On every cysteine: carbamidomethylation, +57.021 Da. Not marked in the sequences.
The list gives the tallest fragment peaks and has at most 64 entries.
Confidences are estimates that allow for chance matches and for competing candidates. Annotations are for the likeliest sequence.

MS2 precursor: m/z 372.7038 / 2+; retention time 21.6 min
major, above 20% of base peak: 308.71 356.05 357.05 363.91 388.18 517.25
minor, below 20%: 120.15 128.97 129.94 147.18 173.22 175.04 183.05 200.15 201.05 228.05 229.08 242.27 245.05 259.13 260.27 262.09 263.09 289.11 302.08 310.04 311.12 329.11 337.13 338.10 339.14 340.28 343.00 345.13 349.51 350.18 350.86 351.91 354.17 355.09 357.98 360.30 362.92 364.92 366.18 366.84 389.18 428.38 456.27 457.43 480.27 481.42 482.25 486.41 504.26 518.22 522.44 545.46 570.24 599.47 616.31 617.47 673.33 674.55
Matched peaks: 128.97 b2 | 175.04 y1 | 200.15 a3 | 228.05 b3 | 289.11 y2 | 308.71 y5^2 | 339.14 b4-H2O | 363.91 parent-H2O^2 | 388.18 y3 | 389.18 y3 M+1 | 456.27 b5 | 457.43 b5 M+1 | 517.25 y4 | 518.22 y4 M+1 | 570.24 b6 | 616.31 y5 | 617.47 y5 M+1 | 673.33 y6
First choice: AGVEVNR - 0.99
Modified residues: none
Chemical formula: C30H53N11O11
Monoisotopic mass: 743.3926 Da
Precursor mass error: +0.6 ppm
Intensity explained: 44%
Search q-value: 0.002
From protein: Large ribosomal subunit protein bL20 (rplT, A0A7V9Z4F7)
Location: 86-92
Observed mass: 743.393 Da

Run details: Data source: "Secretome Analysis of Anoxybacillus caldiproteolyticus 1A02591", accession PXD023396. The analysed material came from Thermaerobacillus caldiproteolyticus. Conditions of this sample: strain: 1A02591; material: culture supernatant (secretome); medium: casein medium (0.3% casein, 0.2% yeast extract, artificial seawater, pH 7.5); time: 12 h growth at 55°C; extract: TCA/acetone precipitated proteins, trypsin digest; genome: JAEILW000000000. The peptides come from proteins digested with trypsin. Which instrument and fragmentation? LTQ Orbitrap Elite and CID. The fragment scans are low resolution (about ±0.5 m/z).